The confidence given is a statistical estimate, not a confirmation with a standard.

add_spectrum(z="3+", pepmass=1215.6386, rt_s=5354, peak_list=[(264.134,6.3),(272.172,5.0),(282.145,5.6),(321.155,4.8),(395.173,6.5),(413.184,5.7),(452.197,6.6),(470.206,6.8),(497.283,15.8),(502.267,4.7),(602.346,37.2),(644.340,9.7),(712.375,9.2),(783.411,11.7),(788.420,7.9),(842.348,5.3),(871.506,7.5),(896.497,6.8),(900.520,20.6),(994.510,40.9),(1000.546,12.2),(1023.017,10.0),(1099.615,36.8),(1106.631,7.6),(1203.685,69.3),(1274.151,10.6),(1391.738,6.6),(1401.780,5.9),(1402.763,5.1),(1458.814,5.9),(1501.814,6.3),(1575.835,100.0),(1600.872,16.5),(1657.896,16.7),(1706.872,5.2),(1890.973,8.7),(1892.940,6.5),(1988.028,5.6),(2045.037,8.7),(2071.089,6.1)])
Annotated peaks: y2 272.172; y4 497.283; y6 712.375; y7 783.411; y8 896.497; y10 1106.631; y11 1203.685; y11^2 602.346; y13 1391.738; y15 1575.835; y15^2 788.420; y16 1706.872; y18 1890.973; y19 1988.028; y19^2 994.510; y20 2045.037; y20^2 1023.017; b6 644.340; b8 871.506; b9 1000.546; b10 1099.615; b14 1501.814; b15 1600.872; b16 1657.896; int(PPS-18) 264.134; int(PPS) 282.145; int(PPSM) 413.184; int(PSGMP) 470.206; int(PGTFV) 502.267
Assignment: AQPTFVKVEVPGTFVGPPSMPSGMPPLLASQPQPR
Estimated confidence: 0.99
PTMs: none
Precursor mass error: +1.2 ppm
Intensity explained: 85%
Cleavages seen: 18 of 34

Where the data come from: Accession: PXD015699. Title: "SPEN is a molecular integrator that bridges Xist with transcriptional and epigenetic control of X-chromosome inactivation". The sample comes from Mus musculus. Conditions of this sample: material: nuclear extract; extract: GFP-trap immunoprecipitate. The protein sample was treated with trypsin for digestion. Acquisition details: instrument Q Exactive HF-X, fragmentation HCD.